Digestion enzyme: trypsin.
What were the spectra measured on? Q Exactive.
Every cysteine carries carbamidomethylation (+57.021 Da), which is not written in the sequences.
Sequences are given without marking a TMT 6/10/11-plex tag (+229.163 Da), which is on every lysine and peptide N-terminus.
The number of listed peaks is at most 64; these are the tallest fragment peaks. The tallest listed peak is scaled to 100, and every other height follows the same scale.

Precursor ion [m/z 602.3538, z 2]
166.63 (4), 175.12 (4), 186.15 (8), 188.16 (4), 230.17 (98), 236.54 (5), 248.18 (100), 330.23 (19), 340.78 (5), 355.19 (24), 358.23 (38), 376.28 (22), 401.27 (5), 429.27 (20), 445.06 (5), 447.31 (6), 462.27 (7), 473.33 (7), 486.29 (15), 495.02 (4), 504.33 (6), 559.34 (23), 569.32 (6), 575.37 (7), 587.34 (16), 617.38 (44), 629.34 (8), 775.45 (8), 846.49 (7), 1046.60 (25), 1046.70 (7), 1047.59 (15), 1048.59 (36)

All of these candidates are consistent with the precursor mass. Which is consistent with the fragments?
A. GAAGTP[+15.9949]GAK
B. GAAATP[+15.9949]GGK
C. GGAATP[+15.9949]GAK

GAAGTP[+15.9949]GAK, option A.

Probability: 90%
Peak assignments: 230.17 = tag ion; 330.23 = a2; 358.23 = b2; 376.28 = y1; 401.27 = a3; 429.27 = b3; 447.31 = y2; 486.29 = b4; 504.33 = y3; 559.34 = a5; 569.32 = b5-H2O; 587.34 = b5; 617.38 = y4; 775.45 = y6; 846.49 = y7